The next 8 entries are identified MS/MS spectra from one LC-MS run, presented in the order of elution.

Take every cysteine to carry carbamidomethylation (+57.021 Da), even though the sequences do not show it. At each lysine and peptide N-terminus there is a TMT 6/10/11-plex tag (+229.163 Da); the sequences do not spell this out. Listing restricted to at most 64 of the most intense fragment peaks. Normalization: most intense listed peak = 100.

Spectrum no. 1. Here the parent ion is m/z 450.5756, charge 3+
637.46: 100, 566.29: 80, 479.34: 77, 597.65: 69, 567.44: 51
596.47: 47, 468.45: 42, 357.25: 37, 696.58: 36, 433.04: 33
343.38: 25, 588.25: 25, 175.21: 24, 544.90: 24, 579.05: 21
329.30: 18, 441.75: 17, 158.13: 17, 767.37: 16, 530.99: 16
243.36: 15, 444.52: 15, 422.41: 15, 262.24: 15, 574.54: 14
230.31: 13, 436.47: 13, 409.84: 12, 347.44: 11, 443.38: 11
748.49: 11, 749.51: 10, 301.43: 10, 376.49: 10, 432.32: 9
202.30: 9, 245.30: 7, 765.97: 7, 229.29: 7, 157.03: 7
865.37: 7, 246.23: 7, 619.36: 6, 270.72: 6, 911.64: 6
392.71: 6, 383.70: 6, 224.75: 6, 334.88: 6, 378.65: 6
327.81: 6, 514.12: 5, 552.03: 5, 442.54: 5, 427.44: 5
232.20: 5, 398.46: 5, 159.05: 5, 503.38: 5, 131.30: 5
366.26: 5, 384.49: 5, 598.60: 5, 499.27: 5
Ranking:
1. VRVEASGCSR	confident, 99%
Elemental formula: C51[13C]4H97N18[15N]O18S; Calculated mass: 1348.7084 Da; Error: -2.6 ppm; Stretches of unproven order: V3-E4
Interpreted peaks:
y1-NH3	158.13
y1	175.21
b2^2	243.36
y2	262.24
b1	329.30
b4^2	357.25
y3	422.41
b6-H2O^2	427.44
y8^2	433.04
b6^2	436.47
y4	479.34
b8^2	544.90
y5	566.29
b9^2	588.25
y6-H2O	619.36
y6	637.46
y8	865.37
b7-NH3	911.64

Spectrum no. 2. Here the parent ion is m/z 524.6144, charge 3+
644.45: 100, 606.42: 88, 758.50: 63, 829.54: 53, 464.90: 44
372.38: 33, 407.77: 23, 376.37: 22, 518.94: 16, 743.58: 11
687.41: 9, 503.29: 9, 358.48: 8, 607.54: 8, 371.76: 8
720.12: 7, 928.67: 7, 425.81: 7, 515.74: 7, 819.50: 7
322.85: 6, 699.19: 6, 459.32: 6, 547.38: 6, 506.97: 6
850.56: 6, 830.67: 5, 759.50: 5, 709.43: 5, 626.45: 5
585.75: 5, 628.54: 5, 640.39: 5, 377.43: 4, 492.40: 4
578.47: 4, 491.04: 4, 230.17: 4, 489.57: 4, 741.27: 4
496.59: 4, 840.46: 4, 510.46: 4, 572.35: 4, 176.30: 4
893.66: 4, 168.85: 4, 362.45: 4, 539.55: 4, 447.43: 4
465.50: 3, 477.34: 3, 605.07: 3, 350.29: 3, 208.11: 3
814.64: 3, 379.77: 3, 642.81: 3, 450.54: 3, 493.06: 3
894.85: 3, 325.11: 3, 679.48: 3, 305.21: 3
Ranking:
1. TGAFHANPCVLR	confident, 99%
Elemental formula: C66[13C]4H111N20[15N]O18S; Calculated mass: 1570.8241 Da; Error: -1.7 ppm; Stretches of unproven order: T1-A3, C9-R12
Interpreted peaks:
y6^2	379.77
b6^2	407.77
b3	459.32
b7^2	464.90
p-H2O^3	518.94
y4	547.38
b4	606.42
b4 isotope	607.54
y5-H2O	626.45
y5	644.45
b5	743.58
y6	758.50
y6 isotope	759.50
b6	814.64
y7	829.54
y7 isotope	830.67
b7	928.67

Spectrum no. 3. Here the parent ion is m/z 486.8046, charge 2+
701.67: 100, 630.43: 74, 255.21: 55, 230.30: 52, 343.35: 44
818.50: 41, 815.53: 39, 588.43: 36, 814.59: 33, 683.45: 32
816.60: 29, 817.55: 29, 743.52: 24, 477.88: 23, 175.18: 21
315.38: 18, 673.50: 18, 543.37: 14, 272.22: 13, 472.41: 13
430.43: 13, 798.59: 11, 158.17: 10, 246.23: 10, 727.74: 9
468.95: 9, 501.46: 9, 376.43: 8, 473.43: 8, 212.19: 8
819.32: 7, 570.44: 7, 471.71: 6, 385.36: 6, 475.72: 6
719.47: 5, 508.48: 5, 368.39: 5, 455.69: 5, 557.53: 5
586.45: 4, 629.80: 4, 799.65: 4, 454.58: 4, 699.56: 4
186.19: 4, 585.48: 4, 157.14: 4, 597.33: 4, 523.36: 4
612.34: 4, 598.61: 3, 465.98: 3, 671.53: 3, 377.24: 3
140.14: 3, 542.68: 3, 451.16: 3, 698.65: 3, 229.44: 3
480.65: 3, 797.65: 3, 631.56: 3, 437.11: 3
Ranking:
1. ISASLPR	confident, 99%
Elemental formula: C40[13C]4H78N11[15N]O12; Calculated mass: 971.5967 Da; Error: -2.1 ppm; Stretches of unproven order: none
Interpreted peaks:
y1-H2O	157.14
y1-NH3	158.17
y1	175.18
y2-NH3	255.21
y2	272.22
a1	315.38
b1	343.35
y3-NH3	368.39
y3	385.36
b2	430.43
y4	472.41
p-H2O^2	477.88
b3	501.46
y5	543.37
b4-H2O	570.44
b4	588.43
y6-H2O	612.34
y6	630.43
y6 isotope	631.56
a5	673.50
b5-H2O	683.45
b6	798.59
b6 isotope	799.65

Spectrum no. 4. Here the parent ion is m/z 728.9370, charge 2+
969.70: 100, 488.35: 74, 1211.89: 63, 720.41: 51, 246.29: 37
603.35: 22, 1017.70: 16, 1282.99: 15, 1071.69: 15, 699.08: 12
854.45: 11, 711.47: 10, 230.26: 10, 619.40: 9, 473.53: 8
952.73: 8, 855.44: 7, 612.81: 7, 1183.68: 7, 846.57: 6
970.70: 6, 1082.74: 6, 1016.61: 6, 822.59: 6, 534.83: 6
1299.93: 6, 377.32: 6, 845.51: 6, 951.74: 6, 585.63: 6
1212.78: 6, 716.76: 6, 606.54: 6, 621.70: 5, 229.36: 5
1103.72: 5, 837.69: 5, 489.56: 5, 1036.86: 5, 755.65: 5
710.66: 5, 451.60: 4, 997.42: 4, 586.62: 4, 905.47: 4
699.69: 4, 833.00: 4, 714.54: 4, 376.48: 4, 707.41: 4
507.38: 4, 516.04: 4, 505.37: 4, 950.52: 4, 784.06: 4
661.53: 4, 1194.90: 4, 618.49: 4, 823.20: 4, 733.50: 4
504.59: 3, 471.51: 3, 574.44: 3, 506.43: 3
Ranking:
1. RLLIEDLEAR	confident, 99%
Elemental formula: C61[13C]4H114N17[15N]O19; Calculated mass: 1455.8612 Da; Error: -1.2 ppm; Stretches of unproven order: I4-E5
Interpreted peaks:
y2	246.29
y4	488.35
y5	603.35
p-H2O^2	720.41
b5-NH3	837.69
y7	845.51
b5	854.45
b5 isotope	855.44
b6-H2O	951.74
b6-NH3	952.73
b6	969.70
b6 isotope	970.70
y9	1071.69
b7	1082.74
b8	1211.89
b8 isotope	1212.78
b9	1282.99

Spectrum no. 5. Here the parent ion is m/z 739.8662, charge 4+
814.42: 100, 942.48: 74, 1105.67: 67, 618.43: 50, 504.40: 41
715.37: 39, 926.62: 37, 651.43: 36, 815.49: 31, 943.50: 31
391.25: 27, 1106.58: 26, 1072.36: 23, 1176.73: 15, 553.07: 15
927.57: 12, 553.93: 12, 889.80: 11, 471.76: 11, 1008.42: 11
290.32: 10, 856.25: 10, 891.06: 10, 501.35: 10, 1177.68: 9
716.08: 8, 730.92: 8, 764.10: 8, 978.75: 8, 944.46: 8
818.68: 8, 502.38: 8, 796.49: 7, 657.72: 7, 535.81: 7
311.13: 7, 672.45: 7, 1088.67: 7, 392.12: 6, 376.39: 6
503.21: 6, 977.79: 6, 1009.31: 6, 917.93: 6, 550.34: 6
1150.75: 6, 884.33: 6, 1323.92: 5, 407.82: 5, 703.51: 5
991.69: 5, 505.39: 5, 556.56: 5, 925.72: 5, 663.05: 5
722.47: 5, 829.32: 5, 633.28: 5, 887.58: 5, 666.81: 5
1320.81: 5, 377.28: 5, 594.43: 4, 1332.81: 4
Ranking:
1. RSEAPPHIFSISDNAYQYM(+15.99)LTDR	confident, 99%
Elemental formula: C127[13C]4H199N34[15N]O41S; Calculated mass: 2955.4388 Da; Error: -1.0 ppm; Stretches of unproven order: R1-S12, D13-N14, D22-R23
Interpreted peaks:
y2	290.32
y3	391.25
y3 isotope	392.12
y6^2	407.82
y7^2	471.76
y4	504.40
y4 isotope	505.39
b15^3	618.43
y5	651.43
y11^2	703.51
b17^3	715.37
y6-H2O	796.49
y6	814.42
y6 isotope	815.49
b20^3	856.25
b14^2	891.06
b15^2	926.62
y7	942.48
y7 isotope	943.50
b16^2	1008.42
b17^2	1072.36
y8-NH3	1088.67
y8	1105.67
y8 isotope	1106.58
y9	1176.73
y9 isotope	1177.68

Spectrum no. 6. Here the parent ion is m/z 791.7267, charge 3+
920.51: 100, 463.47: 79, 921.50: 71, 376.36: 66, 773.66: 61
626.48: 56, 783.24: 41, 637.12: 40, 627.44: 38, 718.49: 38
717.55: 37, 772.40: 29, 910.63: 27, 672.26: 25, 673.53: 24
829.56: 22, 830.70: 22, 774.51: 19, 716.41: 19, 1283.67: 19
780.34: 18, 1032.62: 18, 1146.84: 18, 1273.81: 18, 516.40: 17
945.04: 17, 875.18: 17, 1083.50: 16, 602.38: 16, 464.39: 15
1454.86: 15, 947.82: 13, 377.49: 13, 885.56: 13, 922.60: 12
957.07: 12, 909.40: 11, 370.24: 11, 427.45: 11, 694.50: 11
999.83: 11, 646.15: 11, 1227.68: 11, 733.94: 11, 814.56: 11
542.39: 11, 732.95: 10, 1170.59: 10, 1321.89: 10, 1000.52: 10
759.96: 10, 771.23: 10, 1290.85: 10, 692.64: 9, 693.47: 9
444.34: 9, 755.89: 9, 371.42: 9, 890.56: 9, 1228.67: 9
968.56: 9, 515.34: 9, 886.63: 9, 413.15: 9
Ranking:
1. NTATVLDSDGSYFM(+15.99)YSK	confident, 99%
Elemental formula: C99[13C]8H163N21[15N]2O35S; Calculated mass: 2372.1612 Da; Error: -1.2 ppm; Stretches of unproven order: N1-V5, L6-S8
Interpreted peaks:
y1	376.36
y1 isotope	377.49
y2	463.47
y2 isotope	464.39
b3 or b8^2	516.40
y6^2	542.39
b10^2	602.38
y3	626.48
b11-H2O^2	637.12
b11^2	646.15
y9^2	672.26
b5	716.41
b12-H2O^2	718.49
y4	773.66
y4 isotope	774.51
b6 or y12^2	829.56
y5	920.51
y5 isotope	921.50
b16^2	999.83
y6	1083.50
b9	1146.84
y7	1170.59
y8	1227.68
y8 isotope	1228.67
b11	1290.85

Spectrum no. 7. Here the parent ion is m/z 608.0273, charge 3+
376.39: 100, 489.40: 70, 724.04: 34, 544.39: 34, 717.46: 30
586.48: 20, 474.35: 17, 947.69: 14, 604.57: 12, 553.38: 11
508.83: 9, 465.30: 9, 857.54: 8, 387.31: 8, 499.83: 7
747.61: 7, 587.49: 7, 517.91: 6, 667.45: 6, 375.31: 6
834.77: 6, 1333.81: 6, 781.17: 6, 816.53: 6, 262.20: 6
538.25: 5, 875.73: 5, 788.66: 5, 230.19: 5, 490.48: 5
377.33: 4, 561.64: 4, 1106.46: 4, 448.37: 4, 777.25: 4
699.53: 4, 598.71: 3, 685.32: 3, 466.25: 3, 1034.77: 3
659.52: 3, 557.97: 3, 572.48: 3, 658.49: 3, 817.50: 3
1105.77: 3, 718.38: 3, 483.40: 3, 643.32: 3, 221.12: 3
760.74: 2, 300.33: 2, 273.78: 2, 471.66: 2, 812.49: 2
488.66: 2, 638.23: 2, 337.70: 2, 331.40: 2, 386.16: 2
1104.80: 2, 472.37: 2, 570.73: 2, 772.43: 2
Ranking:
1. AFLGESISALDIK	confident, 99%
Elemental formula: C78[13C]8H142N16[15N]2O24; Calculated mass: 1821.0653 Da; Error: -2.9 ppm; Stretches of unproven order: A1-F2, G4-E5
Interpreted peaks:
y1	376.39
y1 isotope	377.33
b2	448.37
b7-H2O^2	465.30
b7^2	474.35
y2	489.40
y2 isotope	490.48
b8-H2O^2	508.83
b8^2	517.91
b9-H2O^2	544.39
b9^2	553.38
b3	561.64
y3-H2O	586.48
y3	604.57
b11^2	667.45
y4-H2O	699.53
y4	717.46
y4 isotope	718.38
b12^2	724.04
b5	747.61
y5	788.66
b6-H2O	816.53
b6-H2O isotope	817.50
b6	834.77
y6-H2O	857.54
y6	875.73
b7	947.69
b8	1034.77
b9	1105.77
b11	1333.81

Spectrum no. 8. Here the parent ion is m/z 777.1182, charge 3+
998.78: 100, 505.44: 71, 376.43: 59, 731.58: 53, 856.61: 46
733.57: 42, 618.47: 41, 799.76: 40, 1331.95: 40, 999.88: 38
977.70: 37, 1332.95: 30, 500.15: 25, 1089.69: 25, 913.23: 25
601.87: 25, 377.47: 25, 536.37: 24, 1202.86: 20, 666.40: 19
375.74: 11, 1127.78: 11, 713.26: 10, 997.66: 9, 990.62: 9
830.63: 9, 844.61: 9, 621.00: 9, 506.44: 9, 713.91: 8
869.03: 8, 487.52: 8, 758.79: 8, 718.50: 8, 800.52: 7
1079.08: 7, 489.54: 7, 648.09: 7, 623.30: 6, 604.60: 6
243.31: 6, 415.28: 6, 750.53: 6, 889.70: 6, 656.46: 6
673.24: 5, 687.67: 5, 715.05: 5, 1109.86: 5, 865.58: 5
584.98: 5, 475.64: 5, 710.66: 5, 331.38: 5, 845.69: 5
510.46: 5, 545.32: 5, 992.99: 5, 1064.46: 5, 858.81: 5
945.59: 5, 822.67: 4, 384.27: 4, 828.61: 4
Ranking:
1. ENMATLTVLEPAVIIEK	confident, 99%
Elemental formula: C99[13C]8H183N21[15N]2O31S; Calculated mass: 2328.3380 Da; Error: -2.2 ppm; Stretches of unproven order: E1-L6, P11-A12
Interpreted peaks:
a1	331.38
y1	376.43
y7^2	500.15
y2	505.44
y2 isotope	506.44
b8-H2O^2	536.37
b8^2	545.32
b9^2	601.87
y3	618.47
y9^2	621.00
b10^2	666.40
y4	731.58
b12^2	750.53
b13^2	799.76
y5	830.63
b14^2	856.61
b6	889.70
b15^2	913.23
b16^2	977.70
b7	990.62
y7	998.78
y7 isotope	999.88
b8	1089.69
y8-H2O	1109.86
y8	1127.78
b9	1202.86
b10	1331.95
b10 isotope	1332.95

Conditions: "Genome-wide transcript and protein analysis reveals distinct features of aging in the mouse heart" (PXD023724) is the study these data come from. The sample comes from Mus musculus. The sample: strain: Diversity Outbred; material: heart; mixed in run: 10 mice of ages 6, 12 and 18 months, both sexes. The proteins underwent trypsin digestion. Fragmentation: CID; instrument: Orbitrap Fusion. Fragment tolerance: 0.5 m/z.